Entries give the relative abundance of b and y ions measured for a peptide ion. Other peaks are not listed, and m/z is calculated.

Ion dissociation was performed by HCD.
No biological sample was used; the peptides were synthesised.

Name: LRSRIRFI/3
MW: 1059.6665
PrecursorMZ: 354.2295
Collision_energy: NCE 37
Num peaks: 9
132.102 33 y1
257.166 100 b4^2+
270.192 56 b2
279.170 19 y2
396.248 19 y6^2+
435.271 74 y3
465.293 22 b7^2+
548.355 37 y4
626.410 33 b5

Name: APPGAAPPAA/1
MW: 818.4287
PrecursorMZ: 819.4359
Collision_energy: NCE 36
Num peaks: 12
161.092 2 y2
169.097 18 b2
258.145 35 y3
266.150 6 b3
323.171 12 b4
355.198 100 y4
394.208 23 b5
426.235 2 y5
465.246 13 b6
562.298 3 b7
651.346 2 y8
748.399 6 y9

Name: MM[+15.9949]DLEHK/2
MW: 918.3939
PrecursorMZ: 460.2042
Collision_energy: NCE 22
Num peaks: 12
147.113 30 y1
279.083 30 b2
284.172 25 y2
394.110 14 b3
394.684 19 y6^2+
413.214 9 y3
507.194 6 b4
526.298 23 y4
636.237 10 b5
641.325 100 y5
773.296 19 b6
788.361 31 y6

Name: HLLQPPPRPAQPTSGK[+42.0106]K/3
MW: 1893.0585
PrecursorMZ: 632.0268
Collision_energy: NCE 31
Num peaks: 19
147.113 6 y1
251.150 54 b2
317.218 4 y2
364.234 10 b3
374.240 1 y3
461.272 4 y4
492.293 25 b4
604.841 2 y11^2+
653.367 15 y12^2+
659.372 8 y6
701.894 100 y13^2+
765.923 10 y14^2+
822.465 34 y15^2+
874.484 1 b16^2+
879.007 17 y16^2+
955.521 3 y9
1208.675 2 y11
1305.727 5 y12
1402.780 10 y13